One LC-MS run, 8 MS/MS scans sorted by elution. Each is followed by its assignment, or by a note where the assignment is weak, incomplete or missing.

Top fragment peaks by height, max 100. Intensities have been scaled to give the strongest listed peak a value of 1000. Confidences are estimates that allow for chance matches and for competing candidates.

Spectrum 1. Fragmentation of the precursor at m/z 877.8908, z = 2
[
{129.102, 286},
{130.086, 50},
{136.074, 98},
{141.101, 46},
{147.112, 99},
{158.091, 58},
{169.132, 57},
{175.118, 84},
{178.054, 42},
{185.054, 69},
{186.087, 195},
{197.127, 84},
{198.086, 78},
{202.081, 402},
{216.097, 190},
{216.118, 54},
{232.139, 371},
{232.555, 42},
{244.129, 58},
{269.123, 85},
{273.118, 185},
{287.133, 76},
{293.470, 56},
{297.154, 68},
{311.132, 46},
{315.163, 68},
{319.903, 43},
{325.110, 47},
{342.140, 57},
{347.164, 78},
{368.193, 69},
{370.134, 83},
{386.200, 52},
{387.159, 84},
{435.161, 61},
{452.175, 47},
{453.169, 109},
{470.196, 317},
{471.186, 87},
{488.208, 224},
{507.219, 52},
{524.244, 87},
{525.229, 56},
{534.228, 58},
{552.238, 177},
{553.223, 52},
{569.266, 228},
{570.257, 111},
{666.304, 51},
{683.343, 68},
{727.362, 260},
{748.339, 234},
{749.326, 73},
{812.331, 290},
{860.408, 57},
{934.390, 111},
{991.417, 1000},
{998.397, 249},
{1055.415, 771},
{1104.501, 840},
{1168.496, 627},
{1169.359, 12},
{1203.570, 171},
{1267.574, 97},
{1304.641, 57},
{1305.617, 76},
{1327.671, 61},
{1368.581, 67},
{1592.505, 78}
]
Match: SNANTVIGGEGGGFM(ox)D(cam)R 70% or something else 30%
Observed mass: 1753.767 Da
Peaks accounted for: 158.091 y1-17; 175.118 y1; 185.054 b2-17; 202.081 b2; 269.123 int. ANT-18; 273.118 b3; 287.133 int. ANT; 297.154 int. NTV-18; 315.163 int. NTV; 347.164 y2; 370.134 b4-17; 386.200 int. ANTV; 387.159 b4; 470.196 b5-18; 471.186 y8(2+); 488.208 b5; 569.266 b6-18; 570.257 b6-17; 683.343 b7-17; 812.331 y7; 934.390 y9-64; 991.417 y10-64; 998.397 y9; 1055.415 y10; 1104.501 y11-64; 1168.496 y11; 1203.570 y12-64; 1267.574 y12

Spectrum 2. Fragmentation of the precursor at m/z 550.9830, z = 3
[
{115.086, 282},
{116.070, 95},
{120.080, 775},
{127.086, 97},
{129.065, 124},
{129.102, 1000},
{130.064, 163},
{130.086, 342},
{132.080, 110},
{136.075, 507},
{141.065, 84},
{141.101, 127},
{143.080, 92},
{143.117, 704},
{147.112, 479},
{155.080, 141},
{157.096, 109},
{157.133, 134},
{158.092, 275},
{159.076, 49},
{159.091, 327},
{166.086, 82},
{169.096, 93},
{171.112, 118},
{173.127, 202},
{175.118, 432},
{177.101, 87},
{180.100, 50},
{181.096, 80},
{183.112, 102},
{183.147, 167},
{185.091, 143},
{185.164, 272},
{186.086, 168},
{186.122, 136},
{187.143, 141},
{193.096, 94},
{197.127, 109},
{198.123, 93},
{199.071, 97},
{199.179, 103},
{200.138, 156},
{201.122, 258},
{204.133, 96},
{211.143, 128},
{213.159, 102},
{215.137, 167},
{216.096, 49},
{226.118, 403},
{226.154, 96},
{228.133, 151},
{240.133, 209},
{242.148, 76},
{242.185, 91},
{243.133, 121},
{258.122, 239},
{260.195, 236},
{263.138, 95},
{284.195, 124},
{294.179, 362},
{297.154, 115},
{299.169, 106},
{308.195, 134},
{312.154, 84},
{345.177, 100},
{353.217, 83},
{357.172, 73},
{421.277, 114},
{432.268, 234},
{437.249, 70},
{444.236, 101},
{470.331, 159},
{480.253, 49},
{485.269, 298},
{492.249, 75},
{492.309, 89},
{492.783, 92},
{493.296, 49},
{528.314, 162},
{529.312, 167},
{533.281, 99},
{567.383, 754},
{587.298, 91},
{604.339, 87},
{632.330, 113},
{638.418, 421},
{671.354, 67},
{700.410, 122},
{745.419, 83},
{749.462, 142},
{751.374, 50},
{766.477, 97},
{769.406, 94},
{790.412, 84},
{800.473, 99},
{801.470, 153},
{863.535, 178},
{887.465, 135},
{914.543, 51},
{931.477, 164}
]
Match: EKLESISPQAPPLLK selected as M+1 90%
Bonds covered: 9 of 14; Observed mass: 1649.927 Da (M+1 peak)
Peaks accounted for: 129.102 y1-18; 130.086 y1-17; 147.112 y1; 187.143 y3(2+); 240.133 b2-18; 242.185 y2-18; 260.195 y2; 284.195 y5(2+); 297.154 int. PQA; 308.195 int. PPL; 353.217 b3-18; 421.277 int. PPLL; 432.268 y8(2+); 470.331 y4; 533.281 b10-18(2+); 567.383 y5; 587.298 b5; 604.339 int. PQAPPL; 638.418 y6; 766.477 y7; 769.406 b7-18; 863.535 y8

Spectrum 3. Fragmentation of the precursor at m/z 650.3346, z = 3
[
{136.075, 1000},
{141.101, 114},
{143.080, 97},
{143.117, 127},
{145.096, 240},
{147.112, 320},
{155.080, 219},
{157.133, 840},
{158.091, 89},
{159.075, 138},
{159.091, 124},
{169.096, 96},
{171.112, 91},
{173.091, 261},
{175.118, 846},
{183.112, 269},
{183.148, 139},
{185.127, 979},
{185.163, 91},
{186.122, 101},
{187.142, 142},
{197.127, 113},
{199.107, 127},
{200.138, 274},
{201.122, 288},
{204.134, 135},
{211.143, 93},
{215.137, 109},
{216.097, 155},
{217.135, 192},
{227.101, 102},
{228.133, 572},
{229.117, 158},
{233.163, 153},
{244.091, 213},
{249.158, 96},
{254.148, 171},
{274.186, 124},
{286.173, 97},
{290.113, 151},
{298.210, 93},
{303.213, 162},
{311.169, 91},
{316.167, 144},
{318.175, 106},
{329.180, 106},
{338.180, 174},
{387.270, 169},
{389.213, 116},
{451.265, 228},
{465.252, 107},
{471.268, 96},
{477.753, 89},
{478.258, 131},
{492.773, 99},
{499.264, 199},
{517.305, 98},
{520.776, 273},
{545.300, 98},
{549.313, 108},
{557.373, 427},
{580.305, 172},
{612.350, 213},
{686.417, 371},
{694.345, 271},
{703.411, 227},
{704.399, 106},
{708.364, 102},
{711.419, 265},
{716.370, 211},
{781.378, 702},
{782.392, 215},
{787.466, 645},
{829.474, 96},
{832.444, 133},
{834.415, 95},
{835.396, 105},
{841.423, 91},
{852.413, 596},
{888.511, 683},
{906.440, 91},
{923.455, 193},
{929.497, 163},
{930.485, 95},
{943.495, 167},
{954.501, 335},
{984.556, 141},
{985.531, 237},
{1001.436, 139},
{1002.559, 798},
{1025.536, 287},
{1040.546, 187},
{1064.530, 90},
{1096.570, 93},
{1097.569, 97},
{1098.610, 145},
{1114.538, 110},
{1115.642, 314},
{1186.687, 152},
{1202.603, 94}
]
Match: LTFHLVAGDAAASNELYR selected as M+1 99%
Bonds covered: 13 of 17; Observed mass: 1947.982 Da (M+1 peak)
Peaks accounted for: 136.075 Imm-Y; 158.091 y1-17; 175.118 y1; 187.142 a2; 197.127 b2-18; 215.137 b2; 228.133 int. VAG; 244.091 int. AGD; 338.180 y2; 451.265 y3; 471.268 a4; 477.753 b9(2+); 478.258 b9(2+) 13C; 499.264 b4; 580.305 y4; 612.350 b5; 694.345 y5; 711.419 b6; 781.378 y6; 834.415 y7-18; 835.396 y7-17; 852.413 y7; 923.455 y8; 954.501 b9; 1025.536 b10; 1096.570 b11; 1097.569 b11 13C

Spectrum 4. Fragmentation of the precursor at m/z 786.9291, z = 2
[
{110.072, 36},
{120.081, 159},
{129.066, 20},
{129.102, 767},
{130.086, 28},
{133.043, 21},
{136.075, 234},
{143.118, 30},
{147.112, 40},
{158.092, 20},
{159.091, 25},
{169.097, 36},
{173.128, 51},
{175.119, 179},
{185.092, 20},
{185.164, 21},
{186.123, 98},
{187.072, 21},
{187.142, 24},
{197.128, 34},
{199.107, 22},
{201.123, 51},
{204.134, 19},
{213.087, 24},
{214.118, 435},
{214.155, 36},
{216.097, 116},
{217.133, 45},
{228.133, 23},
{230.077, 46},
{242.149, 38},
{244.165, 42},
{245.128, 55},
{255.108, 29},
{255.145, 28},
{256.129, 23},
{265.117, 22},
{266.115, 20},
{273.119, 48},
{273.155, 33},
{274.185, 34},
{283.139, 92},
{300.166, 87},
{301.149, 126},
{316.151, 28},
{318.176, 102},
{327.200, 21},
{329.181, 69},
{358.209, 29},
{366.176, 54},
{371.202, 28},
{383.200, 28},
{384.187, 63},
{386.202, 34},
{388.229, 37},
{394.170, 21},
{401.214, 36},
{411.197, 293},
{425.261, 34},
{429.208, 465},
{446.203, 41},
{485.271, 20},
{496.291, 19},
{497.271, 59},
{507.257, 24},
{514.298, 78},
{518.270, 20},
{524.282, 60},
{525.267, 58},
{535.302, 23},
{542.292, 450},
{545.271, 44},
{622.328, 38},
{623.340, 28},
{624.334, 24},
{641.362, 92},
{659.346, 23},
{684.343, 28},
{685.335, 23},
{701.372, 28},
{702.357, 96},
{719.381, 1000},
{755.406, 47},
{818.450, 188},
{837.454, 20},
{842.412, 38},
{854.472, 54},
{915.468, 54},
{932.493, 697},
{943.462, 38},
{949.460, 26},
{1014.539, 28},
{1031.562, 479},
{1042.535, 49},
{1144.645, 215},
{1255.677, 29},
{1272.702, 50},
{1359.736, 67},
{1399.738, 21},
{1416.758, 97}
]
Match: (cam)-VGSQLVNVPSFNVR 80% or something else 20%
Observed mass: 1571.844 Da
Peaks accounted for: 120.081 Imm-F; 129.102 a1; 158.092 y1-17; 175.119 y1; 185.092 int. PS; 186.123 a2; 197.128 int. VP; 214.118 b2; 214.155 int. QL-28; 216.097 int. SQ; 242.149 int. QL; 255.108 int. GSQ-18; 273.119 int. GSQ; 273.155 a3; 274.185 y2; 283.139 b3-18; 301.149 b3; 327.200 int. LVN; 329.181 int. SQL; 371.202 y3-17; 386.202 int. GSQL; 388.229 y3; 401.214 y7-17(2+); 411.197 b4-18; 429.208 b4; 446.203 int. PSFN; 514.298 a5; 518.270 y4-17; 524.282 b5-18; 525.267 b5-17; 535.302 y4; 542.292 b5; 545.271 int. PSFNV; 622.328 y5; 624.334 b6-17; 641.362 b6; 701.372 y6-18; 702.357 y6-17; 719.381 y6; 755.406 b7; 818.450 y7; 854.472 b8; 915.468 y8-17; 932.493 y8; 1014.539 y9-17; 1031.562 y9; 1144.645 y10; 1255.677 y11-17; 1272.702 y11; 1359.736 y12; 1399.738 y13-17; 1416.758 y13

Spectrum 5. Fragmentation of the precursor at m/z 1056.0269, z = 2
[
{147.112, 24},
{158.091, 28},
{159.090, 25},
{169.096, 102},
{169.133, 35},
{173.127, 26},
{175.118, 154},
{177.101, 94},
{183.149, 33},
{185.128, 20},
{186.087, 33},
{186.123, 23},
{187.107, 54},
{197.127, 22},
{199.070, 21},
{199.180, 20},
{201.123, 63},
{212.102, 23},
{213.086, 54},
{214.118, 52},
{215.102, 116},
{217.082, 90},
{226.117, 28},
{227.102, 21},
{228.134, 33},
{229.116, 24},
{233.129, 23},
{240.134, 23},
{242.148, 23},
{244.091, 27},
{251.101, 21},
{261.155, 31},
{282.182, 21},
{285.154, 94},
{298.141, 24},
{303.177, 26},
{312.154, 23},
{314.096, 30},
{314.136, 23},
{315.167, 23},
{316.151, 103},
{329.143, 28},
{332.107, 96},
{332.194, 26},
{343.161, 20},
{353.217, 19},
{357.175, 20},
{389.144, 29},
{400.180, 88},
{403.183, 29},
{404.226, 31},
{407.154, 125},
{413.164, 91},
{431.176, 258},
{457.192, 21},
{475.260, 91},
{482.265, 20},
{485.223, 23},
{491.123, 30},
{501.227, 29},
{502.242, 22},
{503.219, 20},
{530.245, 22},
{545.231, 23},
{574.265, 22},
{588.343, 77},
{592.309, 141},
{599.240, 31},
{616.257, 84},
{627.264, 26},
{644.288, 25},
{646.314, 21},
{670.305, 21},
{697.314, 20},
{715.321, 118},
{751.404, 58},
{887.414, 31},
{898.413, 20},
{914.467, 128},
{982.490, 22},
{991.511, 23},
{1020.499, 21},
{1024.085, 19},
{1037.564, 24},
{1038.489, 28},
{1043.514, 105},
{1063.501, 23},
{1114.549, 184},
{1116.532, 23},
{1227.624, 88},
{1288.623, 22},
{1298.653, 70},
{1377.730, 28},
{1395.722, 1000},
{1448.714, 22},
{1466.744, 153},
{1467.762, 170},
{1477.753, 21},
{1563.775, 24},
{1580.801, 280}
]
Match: VDTDVNAPALAEYYLATQR selected as M+1 99%
Bonds covered: 17 of 18; Observed mass: 2110.039 Da (M+1 peak)
Peaks accounted for: 158.091 y1-17; 169.096 int. AP; 175.118 y1; 185.128 int. AL; 186.087 int. NA; 186.123 int. VN-28; 187.107 a2; 199.070 int. DT-18; 214.118 int. VN; 215.102 b2; 217.082 int. DT; 240.134 int. APA; 282.182 int. PAL; 285.154 int. VNA; 298.141 b3-18; 303.177 y2; 314.096 int. DTD-18; 316.151 b3; 329.143 int. DVN; 332.107 int. DTD; 353.217 int. APAL; 400.180 int. DVNA; 403.183 a4; 404.226 y3; 413.164 b4-18; 431.176 b4; 475.260 y4; 530.245 b5; 588.343 y5; 627.264 b6-17; 644.288 b6; 697.314 b7-18; 715.321 b7; 751.404 y6; 914.467 y7; 1043.514 y8; 1114.549 y9; 1227.624 y10; 1298.653 y11; 1377.730 y12-18; 1395.722 y12; 1466.744 y13; 1563.775 y14-17; 1580.801 y14

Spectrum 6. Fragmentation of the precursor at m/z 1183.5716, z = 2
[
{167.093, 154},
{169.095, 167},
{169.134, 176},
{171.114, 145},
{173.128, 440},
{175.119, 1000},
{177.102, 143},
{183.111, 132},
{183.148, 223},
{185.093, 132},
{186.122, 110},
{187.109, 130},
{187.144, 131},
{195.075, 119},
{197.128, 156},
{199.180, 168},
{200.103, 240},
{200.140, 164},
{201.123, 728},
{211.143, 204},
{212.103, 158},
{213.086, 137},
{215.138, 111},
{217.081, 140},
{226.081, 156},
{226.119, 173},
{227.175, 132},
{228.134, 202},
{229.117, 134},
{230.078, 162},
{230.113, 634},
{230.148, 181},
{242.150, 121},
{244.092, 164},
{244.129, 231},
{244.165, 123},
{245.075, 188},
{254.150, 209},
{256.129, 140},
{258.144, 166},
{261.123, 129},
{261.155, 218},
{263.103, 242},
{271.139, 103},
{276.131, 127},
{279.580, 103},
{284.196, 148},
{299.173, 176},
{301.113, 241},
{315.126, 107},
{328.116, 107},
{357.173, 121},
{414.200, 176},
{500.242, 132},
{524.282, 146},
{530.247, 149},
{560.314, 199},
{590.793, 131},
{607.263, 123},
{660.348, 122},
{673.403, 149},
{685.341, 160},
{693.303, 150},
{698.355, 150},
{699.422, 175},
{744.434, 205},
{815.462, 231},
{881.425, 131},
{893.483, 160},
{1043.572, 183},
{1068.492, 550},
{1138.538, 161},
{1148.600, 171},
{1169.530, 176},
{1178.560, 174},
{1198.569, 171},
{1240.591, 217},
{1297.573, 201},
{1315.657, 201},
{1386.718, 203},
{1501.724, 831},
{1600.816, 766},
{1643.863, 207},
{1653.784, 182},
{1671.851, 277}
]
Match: FDSTDQAVDDDLDLAALQASVR selected as M+1 90%
Bonds covered: 9 of 21; Observed mass: 2365.129 Da (M+1 peak)
Peaks accounted for: 175.119 y1; 258.144 int. ASV; 263.103 b2; 299.173 int. QAV; 414.200 int. DQAV; 560.314 y5; 673.403 y6; 744.434 y7; 1043.572 y10; 1386.718 y13; 1600.816 y15; 1671.851 y16

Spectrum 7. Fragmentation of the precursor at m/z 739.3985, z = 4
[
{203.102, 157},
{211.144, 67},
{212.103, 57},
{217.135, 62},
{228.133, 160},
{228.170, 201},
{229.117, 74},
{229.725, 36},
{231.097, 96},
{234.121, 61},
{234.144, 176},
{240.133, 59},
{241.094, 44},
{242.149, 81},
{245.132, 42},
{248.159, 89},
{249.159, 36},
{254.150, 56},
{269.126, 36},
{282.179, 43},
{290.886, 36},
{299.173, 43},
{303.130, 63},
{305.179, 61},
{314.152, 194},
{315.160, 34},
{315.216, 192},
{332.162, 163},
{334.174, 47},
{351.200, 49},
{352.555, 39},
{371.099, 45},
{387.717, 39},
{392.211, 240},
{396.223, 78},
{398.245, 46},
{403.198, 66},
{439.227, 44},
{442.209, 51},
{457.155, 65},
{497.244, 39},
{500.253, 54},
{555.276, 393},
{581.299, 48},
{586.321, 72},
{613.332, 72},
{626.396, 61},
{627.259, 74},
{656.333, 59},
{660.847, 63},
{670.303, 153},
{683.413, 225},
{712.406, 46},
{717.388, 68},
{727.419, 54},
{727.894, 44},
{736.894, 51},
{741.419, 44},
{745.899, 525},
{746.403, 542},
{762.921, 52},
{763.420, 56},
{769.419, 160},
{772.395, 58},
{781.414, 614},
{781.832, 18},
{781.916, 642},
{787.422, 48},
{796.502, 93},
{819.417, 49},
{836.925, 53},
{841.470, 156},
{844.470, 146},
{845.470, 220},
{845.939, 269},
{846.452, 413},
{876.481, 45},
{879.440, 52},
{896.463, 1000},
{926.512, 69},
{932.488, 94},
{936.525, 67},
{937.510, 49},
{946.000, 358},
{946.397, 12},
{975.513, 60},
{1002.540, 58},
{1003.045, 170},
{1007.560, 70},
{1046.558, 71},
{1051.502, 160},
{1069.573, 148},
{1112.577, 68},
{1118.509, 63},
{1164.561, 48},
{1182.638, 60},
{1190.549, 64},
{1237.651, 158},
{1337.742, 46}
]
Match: ISM(ox)LAVVGYLVTEAGIRLPGNIDYSGTK selected as M+1 99%
Bonds covered: 15 of 27; Observed mass: 2953.565 Da (M+1 peak)
Peaks accounted for: 242.149 int. AGI; 248.159 y2; 269.126 int. PGN; 305.179 y3; 332.162 int. M(ox)LA; 334.174 int. GYL; 392.211 y4; 555.276 y5; 613.332 b6-18; 660.847 y12(2+); 670.303 y6; 712.406 b7-18; 717.388 y13(2+); 736.894 y14-18(2+); 745.899 y14(2+); 746.403 y14(2+) 13C; 769.419 b8-18; 781.414 y15(2+); 781.916 y15(2+) 13C; 845.939 y16(2+); 896.463 y17(2+); 932.488 b9-18; 946.000 y18(2+); 1002.540 y19(2+); 1003.045 y19(2+) 13C; 1051.502 y10; 1112.577 y21(2+)

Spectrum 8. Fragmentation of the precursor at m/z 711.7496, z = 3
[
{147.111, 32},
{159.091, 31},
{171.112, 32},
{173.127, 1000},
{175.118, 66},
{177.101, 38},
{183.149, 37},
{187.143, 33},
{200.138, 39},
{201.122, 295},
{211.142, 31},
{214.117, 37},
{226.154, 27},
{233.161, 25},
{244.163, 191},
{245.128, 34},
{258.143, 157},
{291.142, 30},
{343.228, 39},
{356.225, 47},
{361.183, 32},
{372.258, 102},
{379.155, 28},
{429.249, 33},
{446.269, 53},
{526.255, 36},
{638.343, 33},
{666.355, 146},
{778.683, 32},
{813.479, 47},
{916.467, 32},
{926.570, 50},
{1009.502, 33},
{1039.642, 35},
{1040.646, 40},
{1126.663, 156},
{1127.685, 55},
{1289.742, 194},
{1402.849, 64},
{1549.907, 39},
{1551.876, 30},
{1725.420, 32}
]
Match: SIGIGGVFLYSIIDNLVKPK 99%
Bonds covered: 12 of 19; Observed mass: 2132.227 Da
Peaks accounted for: 147.111 y1; 171.112 int. IG; 173.127 a2; 201.122 b2; 214.117 int. GGV; 226.154 y2-18; 244.163 y2; 258.143 b3; 361.183 int. GGVF; 372.258 y3; 813.479 y7; 926.570 y8; 1039.642 y9; 1040.646 y9 13C; 1126.663 y10; 1289.742 y11; 1402.849 y12; 1549.907 y13

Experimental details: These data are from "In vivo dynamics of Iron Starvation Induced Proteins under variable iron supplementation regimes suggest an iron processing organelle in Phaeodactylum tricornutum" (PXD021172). Taxonomy: Phaeodactylum tricornutum. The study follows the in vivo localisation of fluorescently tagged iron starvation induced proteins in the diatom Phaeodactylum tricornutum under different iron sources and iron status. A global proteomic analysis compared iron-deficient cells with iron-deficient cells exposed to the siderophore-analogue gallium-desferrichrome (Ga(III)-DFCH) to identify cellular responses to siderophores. Sample details: material: cells. Digest: trypsin. Instrument used: Q Exactive Plus.